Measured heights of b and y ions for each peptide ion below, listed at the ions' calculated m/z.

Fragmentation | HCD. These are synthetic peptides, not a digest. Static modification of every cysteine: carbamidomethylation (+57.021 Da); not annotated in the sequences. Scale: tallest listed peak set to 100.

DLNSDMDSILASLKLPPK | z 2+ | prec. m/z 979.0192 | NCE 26
	147.113 | 2.0 y1+
	229.118 | 3.0 b2+
	244.166 | 9.0 y2+
	341.218 | 100.0 y3+
	343.161 | 3.0 b3+
	454.302 | 12.0 y4+
	545.220 | 13.0 b5+
	582.397 | 4.0 y5+
	676.261 | 2.0 b6+
	695.481 | 3.0 y6+
	782.513 | 14.0 y7+
	791.288 | 4.0 b7+
	807.942 | 3.0 y15++
	853.551 | 19.0 y8+
	864.964 | 18.0 y16++
	921.506 | 4.0 y17++
	966.635 | 22.0 y9+
	991.404 | 3.0 b9+
	1104.488 | 3.0 b10+
	1166.751 | 10.0 y11+
	1281.778 | 9.0 y12+
	1412.818 | 4.0 y13+
	1616.820 | 15.0 b15+

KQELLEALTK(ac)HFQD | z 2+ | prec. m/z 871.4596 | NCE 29
	257.161 | 15.0 b2+
	386.203 | 19.0 b3+
	409.172 | 17.0 y3+
	499.287 | 27.0 b4+
	546.231 | 99.0 y4+
	612.372 | 28.0 b5+
	667.377 | 51.0 b11++
	716.336 | 20.0 y5+
	740.912 | 31.0 b12++
	741.414 | 100.0 b6+
	804.941 | 66.0 b13++
	817.384 | 54.0 y6+
	925.535 | 25.0 b8+
	930.468 | 20.0 y7+
	1001.505 | 18.0 y8+
	1130.548 | 59.0 y9+
	1196.688 | 23.0 b10+
	1243.632 | 21.0 y10+
	1485.758 | 21.0 y12+

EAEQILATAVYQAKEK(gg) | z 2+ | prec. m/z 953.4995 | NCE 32
	201.087 | 16.0 b2+
	261.156 | 17.0 y1+
	330.130 | 19.0 b3+
	390.198 | 14.0 y2+
	458.188 | 63.0 b4+
	518.293 | 71.0 y3+
	571.272 | 51.0 b5+
	589.330 | 71.0 y4+
	684.356 | 19.0 b6+
	717.389 | 28.0 y5+
	755.393 | 14.0 b7+
	856.441 | 8.0 b8+
	880.452 | 82.0 y6+
	927.478 | 6.0 b9+
	979.521 | 50.0 y7+
	1050.558 | 50.0 y8+
	1151.605 | 95.0 y9+
	1222.643 | 100.0 y10+
	1335.727 | 89.0 y11+
	1448.811 | 23.0 y12+

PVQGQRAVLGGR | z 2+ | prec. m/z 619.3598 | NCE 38
	175.119 | 100.0 y1+
	197.128 | 74.3 b2+
	289.162 | 32.9 y3+
	325.187 | 35.7 b3+
	369.206 | 10.0 b7++
	402.246 | 34.3 y4+
	418.741 | 14.3 b8++
	457.270 | 18.6 y9++
	501.314 | 25.7 y5+
	521.299 | 31.4 y10++
	570.833 | 18.6 y11++
	572.352 | 57.1 y6+
	666.368 | 25.7 b6+
	737.405 | 18.6 b7+
	836.474 | 34.3 b8+
	949.558 | 15.7 b9+
	1006.579 | 25.7 b10+
	1041.591 | 10.0 y10+
	1063.601 | 38.6 b11+

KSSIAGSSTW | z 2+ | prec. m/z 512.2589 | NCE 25
	205.097 | 82.0 y1+
	216.134 | 1.0 b2+
	306.145 | 29.0 y2+
	393.177 | 4.0 y3+
	416.250 | 11.0 b4+
	487.287 | 12.0 b5+
	537.230 | 7.0 y5+
	544.309 | 5.0 b6+
	608.267 | 11.0 y6+
	631.341 | 13.0 b7+
	718.373 | 26.0 b8+
	819.421 | 100.0 b9+